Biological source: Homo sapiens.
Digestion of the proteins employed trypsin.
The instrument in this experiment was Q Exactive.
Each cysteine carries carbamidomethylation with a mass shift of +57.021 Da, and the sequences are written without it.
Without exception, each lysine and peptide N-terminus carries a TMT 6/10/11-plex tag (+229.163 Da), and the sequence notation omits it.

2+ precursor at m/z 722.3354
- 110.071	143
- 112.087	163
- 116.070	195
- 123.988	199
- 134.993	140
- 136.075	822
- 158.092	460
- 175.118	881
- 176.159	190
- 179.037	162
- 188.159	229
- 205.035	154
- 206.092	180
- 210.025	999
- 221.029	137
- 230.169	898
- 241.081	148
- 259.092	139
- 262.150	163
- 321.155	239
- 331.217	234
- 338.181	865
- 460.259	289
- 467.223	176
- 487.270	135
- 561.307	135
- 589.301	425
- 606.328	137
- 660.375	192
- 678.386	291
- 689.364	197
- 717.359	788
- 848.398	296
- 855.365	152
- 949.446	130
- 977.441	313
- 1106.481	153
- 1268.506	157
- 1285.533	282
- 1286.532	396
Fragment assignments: 112.087: immonium R-17; 136.075: immonium Y; 158.092: y1-17; 175.118: y1; 230.169: whole tag; 241.081: EE-18 internal; 259.092: EE internal; 321.155: y2-17; 331.217: b1; 338.181: y2; 460.259: b2; 467.223: y3; 561.307: a3; 589.301: b3; 689.364: a4; 717.359: b4; 848.398: b5; 855.365: y6; 949.446: a6; 977.441: b6; 1106.481: b7
ID: TEEQMEEYR
Confidence: 99%
Modifications: only the fixed ones | Formula: C57[13C]4H95N14[15N]O23S | Monoisotopic mass: 1442.6550 Da | Error: +0.8 ppm | Explained intensity: 64% | Bond coverage: 8 of 8 | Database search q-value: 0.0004 | Precursor neutral mass: 1442.656 Da | Stretches of unproven order: none